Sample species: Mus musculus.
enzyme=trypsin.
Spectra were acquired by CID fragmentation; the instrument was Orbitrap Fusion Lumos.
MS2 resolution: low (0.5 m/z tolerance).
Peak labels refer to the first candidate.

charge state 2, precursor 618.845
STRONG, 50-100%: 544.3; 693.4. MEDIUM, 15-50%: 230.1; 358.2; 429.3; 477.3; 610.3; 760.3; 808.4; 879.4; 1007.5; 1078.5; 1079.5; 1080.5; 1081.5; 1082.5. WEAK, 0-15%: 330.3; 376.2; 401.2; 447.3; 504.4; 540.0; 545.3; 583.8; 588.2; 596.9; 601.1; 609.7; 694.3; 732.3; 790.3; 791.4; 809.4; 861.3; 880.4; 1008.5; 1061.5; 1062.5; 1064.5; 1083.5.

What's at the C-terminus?
K = lysine.

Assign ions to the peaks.
330.3	a1
358.2	b1
376.2	y1
401.2	a2
429.3	b2
477.3	y2
544.3	b3
545.3	b3 iso1
609.7	precursor-H2O^2+
693.4	y4
694.3	y4 iso1
732.3	a5
760.3	b5
790.3	y5-H2O
808.4	y5
809.4	y5 iso1
861.3	b6
879.4	y6
880.4	y6 iso1

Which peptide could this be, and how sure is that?
[+229.1629]-QADSETK[+229.1629]
How sure: confident, 98%